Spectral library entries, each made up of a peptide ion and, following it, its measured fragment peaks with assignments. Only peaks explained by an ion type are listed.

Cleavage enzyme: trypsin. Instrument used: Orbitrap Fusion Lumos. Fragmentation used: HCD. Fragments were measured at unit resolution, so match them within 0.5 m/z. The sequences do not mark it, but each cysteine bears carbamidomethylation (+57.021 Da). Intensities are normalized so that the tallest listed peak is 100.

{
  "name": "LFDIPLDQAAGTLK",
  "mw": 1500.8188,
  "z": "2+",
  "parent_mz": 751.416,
  "msms": [[233.18,18,"a2"],[260.28,1,"y2"],[261.13,13,"b2"],[376.20,67,"b3"],[377.19,13,"b3 isotope"],[418.32,6,"y4"],[461.28,8,"a4"],[489.31,10,"y5 or b4"],[507.45,16,"y10++"],[560.40,5,"y6"],[688.42,7,"y7"],[689.33,2,"y7 isotope"],[803.48,9,"y8"],[804.37,3,"y8 isotope"],[916.59,6,"y9"],[917.66,2,"y9 isotope"],[995.61,9,"b9-H2O or y10-H2O"],[1013.59,100,"y10"],[1014.59,48,"y10 isotope"],[1126.76,5,"y11"],[1127.71,2,"y11 isotope"],[1241.71,11,"y12"]]
}
ID confidence: 99%

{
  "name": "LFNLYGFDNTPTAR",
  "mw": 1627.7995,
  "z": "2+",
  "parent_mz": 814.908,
  "msms": [[175.07,6,"y1"],[228.24,6,"y2-H2O"],[229.14,24,"y2-NH3"],[233.18,25,"a2"],[261.18,18,"b2"],[347.19,7,"y3"],[375.23,54,"b3"],[376.18,16,"b3 isotope"],[427.25,8,"y4-NH3"],[444.29,18,"y4"],[445.26,7,"y4 isotope"],[460.32,9,"a4"],[488.35,9,"b4"],[545.40,8,"y5"],[659.42,27,"y6"],[660.42,9,"y6 isotope"],[774.44,18,"y7"],[775.41,8,"y7 isotope"],[921.48,18,"y8"],[922.46,7,"y8 isotope"],[978.51,100,"y9"],[979.47,54,"y9 isotope"],[1124.64,7,"y10-NH3"],[1141.57,84,"y10"],[1142.56,52,"y10 isotope"],[1254.69,22,"y11"],[1255.63,14,"y11 isotope"],[1368.75,16,"y12"],[1369.71,15,"y12 isotope"]]
}
ID confidence: 99%